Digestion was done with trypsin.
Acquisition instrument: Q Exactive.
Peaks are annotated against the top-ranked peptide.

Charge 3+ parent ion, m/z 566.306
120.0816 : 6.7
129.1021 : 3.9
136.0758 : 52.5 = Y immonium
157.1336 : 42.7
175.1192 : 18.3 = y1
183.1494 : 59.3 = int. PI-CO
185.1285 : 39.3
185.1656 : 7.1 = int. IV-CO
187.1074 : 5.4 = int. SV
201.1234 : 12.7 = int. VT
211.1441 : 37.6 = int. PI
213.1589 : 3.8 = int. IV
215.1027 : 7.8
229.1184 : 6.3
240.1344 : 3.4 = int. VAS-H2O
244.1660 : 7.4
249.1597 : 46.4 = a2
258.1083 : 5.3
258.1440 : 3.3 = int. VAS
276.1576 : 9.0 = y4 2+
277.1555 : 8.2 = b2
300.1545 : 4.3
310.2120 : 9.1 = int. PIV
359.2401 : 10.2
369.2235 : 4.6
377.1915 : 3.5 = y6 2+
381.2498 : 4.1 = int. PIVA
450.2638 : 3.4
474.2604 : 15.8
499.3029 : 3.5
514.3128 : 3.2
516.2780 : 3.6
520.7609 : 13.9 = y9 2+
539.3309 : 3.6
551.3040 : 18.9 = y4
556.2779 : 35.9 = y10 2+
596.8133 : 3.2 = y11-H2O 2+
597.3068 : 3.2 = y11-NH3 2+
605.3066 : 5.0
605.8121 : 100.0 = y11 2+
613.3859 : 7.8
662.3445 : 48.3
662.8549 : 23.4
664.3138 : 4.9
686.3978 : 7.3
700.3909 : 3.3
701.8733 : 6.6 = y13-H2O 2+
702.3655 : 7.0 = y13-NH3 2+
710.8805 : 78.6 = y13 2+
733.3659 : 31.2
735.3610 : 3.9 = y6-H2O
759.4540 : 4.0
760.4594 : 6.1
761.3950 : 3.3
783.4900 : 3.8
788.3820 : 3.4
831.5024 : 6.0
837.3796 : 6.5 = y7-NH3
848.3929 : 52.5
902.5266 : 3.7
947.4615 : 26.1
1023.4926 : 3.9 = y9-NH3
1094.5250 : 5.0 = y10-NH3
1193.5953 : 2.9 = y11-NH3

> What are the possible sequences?
LYPIVASVTSDGYRR (0.99)
Probable co-eluting peptide: RPLFVVAESDLNDPK (3+, m/z 567.31): y2 244.1660, b4 514.3128, b5 613.3859, b7 783.4900, y7 788.3820